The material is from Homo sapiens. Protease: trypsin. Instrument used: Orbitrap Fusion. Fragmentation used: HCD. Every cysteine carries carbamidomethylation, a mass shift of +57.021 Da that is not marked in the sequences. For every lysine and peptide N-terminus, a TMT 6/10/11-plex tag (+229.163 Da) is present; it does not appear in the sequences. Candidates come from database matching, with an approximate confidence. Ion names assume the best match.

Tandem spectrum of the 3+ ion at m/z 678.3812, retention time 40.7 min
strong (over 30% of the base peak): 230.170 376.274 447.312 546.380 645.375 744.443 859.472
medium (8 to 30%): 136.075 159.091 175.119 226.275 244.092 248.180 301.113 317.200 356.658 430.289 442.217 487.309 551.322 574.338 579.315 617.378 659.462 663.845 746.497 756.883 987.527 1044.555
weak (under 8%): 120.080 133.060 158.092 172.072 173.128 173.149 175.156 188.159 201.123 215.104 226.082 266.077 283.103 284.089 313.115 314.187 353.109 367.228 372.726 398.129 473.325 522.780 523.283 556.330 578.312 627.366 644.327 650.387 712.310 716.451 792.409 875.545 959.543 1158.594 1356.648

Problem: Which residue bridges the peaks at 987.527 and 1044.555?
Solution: Observed 57.028, residue mass 57.021, matched to glycine (G).

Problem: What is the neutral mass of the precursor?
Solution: 2032.122 Da, which is the difference m/z − 1.00728 multiplied by 3.

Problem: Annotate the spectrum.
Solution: 172.07 internal-GN | 173.13 internal-SI-CO | 201.12 internal-SI | 215.10 internal-VD | 230.17 whole tag | 244.09 internal-DQ | 301.11 internal-DQG | 317.20 b1 | 376.27 y1 | 430.29 b2 | 447.31 y2 | 487.31 b3 | 546.38 y3 | 556.33 b4-H2O | 574.34 b4 | 579.32 y9-NH3²⁺ | 617.38 a5 | 627.37 b5-H2O | 645.38 b5 | 659.46 y4 | 716.45 a6 | 744.44 b6 | 746.50 y5 | 859.47 b7 | 875.55 y6 | 987.53 b8 | 1044.56 b9 | 1158.59 b10 | 1356.65 b12-H2O

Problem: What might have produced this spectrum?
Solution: {"SIGSAVDQGNESIVAK": "99%"}

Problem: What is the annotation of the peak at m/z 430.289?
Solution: The annotation at m/z 430.289 is b2, which stands for the first 2 residues (SI), charge 1+.

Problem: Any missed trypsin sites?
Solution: None were missed.

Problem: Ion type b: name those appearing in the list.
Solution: b1, b2, b3, b4, b5, b6, b7, b8, b9 and b10.

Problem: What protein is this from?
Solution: Rac GTPase-activating protein 1 (RACGAP1, Q9H0H5), residues 203 to 218.